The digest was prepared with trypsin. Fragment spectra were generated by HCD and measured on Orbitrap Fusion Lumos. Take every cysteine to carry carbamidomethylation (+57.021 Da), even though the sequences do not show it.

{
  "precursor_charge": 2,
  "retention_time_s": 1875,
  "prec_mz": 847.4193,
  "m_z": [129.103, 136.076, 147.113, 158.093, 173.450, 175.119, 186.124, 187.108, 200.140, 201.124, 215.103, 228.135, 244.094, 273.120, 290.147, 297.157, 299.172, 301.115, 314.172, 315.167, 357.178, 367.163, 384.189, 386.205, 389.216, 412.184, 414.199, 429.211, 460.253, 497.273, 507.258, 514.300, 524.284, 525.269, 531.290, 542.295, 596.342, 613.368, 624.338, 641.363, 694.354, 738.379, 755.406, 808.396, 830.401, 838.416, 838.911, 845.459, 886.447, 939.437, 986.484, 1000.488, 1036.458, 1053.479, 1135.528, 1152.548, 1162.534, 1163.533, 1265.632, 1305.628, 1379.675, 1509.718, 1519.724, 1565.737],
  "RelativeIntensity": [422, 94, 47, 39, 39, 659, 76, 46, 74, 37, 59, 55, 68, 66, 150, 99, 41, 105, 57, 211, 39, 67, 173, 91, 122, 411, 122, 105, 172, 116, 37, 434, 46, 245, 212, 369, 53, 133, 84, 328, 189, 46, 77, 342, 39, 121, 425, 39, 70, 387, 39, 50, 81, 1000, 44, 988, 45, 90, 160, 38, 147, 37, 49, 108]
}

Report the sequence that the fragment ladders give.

The precursor m/z of 847.4193 at charge 2+ translates to a neutral mass of 1692.824 Da.

y ions, from the C-terminus, starting at water plus a proton (19.018):
y1 175.119: +156.101 = R
y2 290.147: +115.028 = D
y3 389.216: +99.069 = V
y4 460.253: +71.037 = A
y5 531.290: +71.037 = A
y6 694.354: +163.064 = Y
y7 808.396: +114.042 = N
y8 939.437: +131.041 = M
y9 1053.479: +114.042 = N
y10 1152.548: +99.069 = V
y11 1265.632: +113.084 = L/I
y12 1379.675: +114.043 = N
y ion 1565.737: +186.062 = a gap consistent with W, or A + D, or E + G
End of the y ladder to MH+: 128.09 = K

b series, reading in from the N-terminus, initial value a proton (1.007):
b2 186.124: +185.117 = a gap consistent with G + K
b3 315.167: +129.043 = E
b4 429.211: +114.044 = N
b5 542.295: +113.084 = L/I
b6 641.363: +99.068 = V
b7 755.406: +114.043 = N
b8 886.447: +131.041 = M
b9 1000.488: +114.041 = N
b ion 1305.628: +305.140 = an unread stretch
b ion 1519.724: +214.096 = a gap consistent with D + V
Mass difference, last b ion to MH+ minus H2O: 156.10 = R

Across the two ladders, b 186.124 to the complement of y 1565.737: 57.02 = G

The match is the peptide KGENIVNMNYAAVDR. Its calculated mass is 1692.825 Da. Telling L from I takes more than these masses.

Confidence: 99%
Identified fragments:
175.119,y1
290.147,y2
389.216,y3
460.253,y4
531.290,y5
694.354,y6
808.396,y7
939.437,y8
1053.479,y9
1152.548,y10
1265.632,y11
1379.675,y12
1565.737,y14
186.124,b2
315.167,b3
429.211,b4
542.295,b5
641.363,b6
755.406,b7
886.447,b8
1000.488,b9
1305.628,b12
1519.724,b14
158.093,y1-NH3
273.120,y2-NH3
1036.458,y9-NH3
1135.528,y10-NH3
297.157,b3-H2O
412.184,b4-NH3
524.284,b5-H2O
525.269,b5-NH3
624.338,b6-NH3
738.379,b7-NH3
514.300,a5
613.368,a6
838.416,precursor-H2O^2
838.911,precursor-NH3^2
187.108,internal VD-CO
200.140,internal NI-CO
215.103,internal VD
228.135,internal NI
244.094,internal EN
301.115,internal GEN
357.178,internal ENI
414.199,internal GENI
136.076,imm(Y)